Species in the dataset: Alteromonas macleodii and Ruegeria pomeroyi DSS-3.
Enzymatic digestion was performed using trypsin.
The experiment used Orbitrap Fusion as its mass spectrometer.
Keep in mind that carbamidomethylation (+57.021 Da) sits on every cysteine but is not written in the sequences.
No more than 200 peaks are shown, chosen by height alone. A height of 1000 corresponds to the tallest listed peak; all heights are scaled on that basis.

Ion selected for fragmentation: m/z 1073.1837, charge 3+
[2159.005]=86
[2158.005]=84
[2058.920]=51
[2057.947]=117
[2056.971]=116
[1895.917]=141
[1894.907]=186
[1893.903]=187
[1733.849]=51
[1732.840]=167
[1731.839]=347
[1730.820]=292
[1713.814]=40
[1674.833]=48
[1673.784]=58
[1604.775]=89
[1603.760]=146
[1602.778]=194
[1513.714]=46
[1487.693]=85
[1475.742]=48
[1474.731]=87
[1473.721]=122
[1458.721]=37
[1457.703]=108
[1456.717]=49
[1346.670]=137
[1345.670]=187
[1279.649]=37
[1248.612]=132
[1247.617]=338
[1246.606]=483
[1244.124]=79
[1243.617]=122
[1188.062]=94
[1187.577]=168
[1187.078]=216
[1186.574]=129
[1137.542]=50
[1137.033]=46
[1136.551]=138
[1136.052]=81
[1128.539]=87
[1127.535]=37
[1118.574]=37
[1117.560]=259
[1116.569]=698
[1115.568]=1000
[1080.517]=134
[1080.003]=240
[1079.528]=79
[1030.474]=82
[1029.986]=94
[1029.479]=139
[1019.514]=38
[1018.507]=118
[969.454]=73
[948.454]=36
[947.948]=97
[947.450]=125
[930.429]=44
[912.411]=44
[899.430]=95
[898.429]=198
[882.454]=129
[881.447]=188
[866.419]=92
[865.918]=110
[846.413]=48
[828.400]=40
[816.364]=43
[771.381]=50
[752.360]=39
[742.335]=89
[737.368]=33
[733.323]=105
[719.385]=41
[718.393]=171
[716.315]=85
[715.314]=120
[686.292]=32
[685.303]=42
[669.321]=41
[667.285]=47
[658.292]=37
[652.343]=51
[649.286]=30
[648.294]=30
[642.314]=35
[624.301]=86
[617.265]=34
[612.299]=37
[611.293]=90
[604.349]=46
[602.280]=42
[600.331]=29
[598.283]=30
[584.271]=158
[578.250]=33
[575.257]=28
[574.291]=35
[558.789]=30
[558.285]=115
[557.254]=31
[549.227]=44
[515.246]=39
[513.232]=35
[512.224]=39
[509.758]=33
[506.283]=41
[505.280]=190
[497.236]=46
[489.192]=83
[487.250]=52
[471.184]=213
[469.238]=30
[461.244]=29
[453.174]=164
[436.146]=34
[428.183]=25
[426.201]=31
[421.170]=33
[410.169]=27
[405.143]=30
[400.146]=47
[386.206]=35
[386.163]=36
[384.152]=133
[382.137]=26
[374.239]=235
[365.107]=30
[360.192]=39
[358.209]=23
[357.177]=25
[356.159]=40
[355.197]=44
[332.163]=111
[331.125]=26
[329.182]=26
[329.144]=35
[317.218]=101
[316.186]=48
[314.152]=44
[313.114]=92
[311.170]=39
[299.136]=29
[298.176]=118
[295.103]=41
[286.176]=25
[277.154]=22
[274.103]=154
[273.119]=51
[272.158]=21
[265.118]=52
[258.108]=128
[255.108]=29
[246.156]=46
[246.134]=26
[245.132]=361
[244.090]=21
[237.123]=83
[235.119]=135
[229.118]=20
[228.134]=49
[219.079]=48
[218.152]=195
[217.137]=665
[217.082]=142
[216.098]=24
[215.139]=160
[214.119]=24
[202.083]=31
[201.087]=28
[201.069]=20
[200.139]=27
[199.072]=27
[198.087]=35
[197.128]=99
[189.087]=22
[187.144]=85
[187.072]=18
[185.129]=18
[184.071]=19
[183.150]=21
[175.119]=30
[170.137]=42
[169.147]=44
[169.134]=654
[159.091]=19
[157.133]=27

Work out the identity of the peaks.
157.133: int. AI-CO; 184.071: int. GGS-H2O; 185.129: int. AI; 187.072: int. EG; 187.144: int. IT-CO; 189.087: int. SE-CO; 197.128: int. IT-H2O; 198.087: int. GSA-H2O; 199.072: int. SE-H2O; 200.139: y2-H2O+; 201.069: int. MS-H2O; 201.087: int. AE; 202.083: int. GGS; 214.119: int. NV; 215.139: int. IT; 216.098: int. GSA; 217.082: int. SE; 217.137: a2+; 218.152: y2+; 219.079: int. MS; 228.134: int. QV; 235.119: int. PH; 237.123: int. TY-CO; 245.132: b2+; 246.134: b2+ isotope; 258.108: int. EQ; 265.118: int. TY; 272.158: int. SAI; 273.119: int. GGSA; 274.103: int. SEG; 286.176: int. AIT; 298.176: int. TLT-H2O; 314.152: b3-H2O+; 316.186: int. TLT; 317.218: y3+; 329.144: int. AEQ; 329.182: int. GSAI; 331.125: int. SEGG; 332.163: b3+; 357.177: int. EQV; 374.239: y4+; 405.143: int. MSEG; 410.169: int. TYY-H2O; 421.170: int. YGAE; 428.183: int. TYY; 505.280: y5+; 506.283: y5+ isotope; 509.758: y9++; 512.224: int. PHYN; 558.285: y10++; 558.789: y10++ isotope; 575.257: b6+; 604.349: y6+; 611.293: int. PHYNV; 612.299: int. PHYNV isotope; 715.314: b8-H2O+; 716.315: b8-H2O+ isotope; 718.393: y7+; 733.323: b8+; 737.368: y13++; 742.335: int. PHYNVM; 828.400: b9-H2O+; 846.413: b9+; 865.918: y16++; 866.419: y16++ isotope; 881.447: y8+; 882.454: y8+ isotope; 947.450: b10+; 948.454: b10+ isotope; 1018.507: y9+; 1019.514: y9+ isotope; 1079.528: y19++; 1115.568: y10+; 1116.569: y10+ isotope; 1127.535: y20-NH3++; 1136.052: y20++; 1136.551: y20++ isotope; 1186.574: y21++; 1187.078: y21++ isotope; 1187.577: y21++ 2nd isotope; 1246.606: y11+; 1247.617: y11+ isotope; 1248.612: y11+ 2nd isotope; 1345.670: y12+; 1346.670: y12+ isotope; 1456.717: y13-NH3+; 1473.721: y13+; 1474.731: y13+ isotope; 1475.742: y13+ 2nd isotope; 1487.693: b14+; 1602.778: y14+; 1673.784: y15+; 1713.814: y16-NH3+; 1730.820: y16+; 1893.903: y17+; 1894.907: y17+ isotope; 1895.917: y17+ 2nd isotope; 2056.971: y18+; 2158.005: y19+; 2159.005: y19+ isotope

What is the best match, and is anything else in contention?
  LMSEGGSAITLTYYGAEQVMPHYNVMGVAK (confidence 99%)

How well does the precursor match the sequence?
Computed m/z 1073.1837, giving 0.0 ppm error.